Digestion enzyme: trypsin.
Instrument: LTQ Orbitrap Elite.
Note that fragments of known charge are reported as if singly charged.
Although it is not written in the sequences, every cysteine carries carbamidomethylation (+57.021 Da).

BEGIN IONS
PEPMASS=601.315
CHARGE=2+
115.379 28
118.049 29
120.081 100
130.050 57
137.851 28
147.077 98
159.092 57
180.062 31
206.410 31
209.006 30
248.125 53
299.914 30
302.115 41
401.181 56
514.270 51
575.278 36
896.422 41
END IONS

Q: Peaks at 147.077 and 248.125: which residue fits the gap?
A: That is a gap of 101.048, so it matches threonine (T) (residue mass 101.048).

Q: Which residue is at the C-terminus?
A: Q, that is, glutamine.

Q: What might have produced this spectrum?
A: {"WDVLIQQATQ": "firm, 99%"}

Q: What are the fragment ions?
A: 147.077 = y1, 248.125 = y2, 575.278 = y5, 302.115 = b2, 401.181 = b3, 514.270 = b4, 130.050 = y1-17, 159.092 = imm. W

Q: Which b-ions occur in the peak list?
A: b2, b3 and b4.

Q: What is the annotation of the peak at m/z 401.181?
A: The ion b3 accounts for m/z 401.181: the first 3 residues (WDV), charge 1+.

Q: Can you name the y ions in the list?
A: y1, y2 and y5.

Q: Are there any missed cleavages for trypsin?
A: None.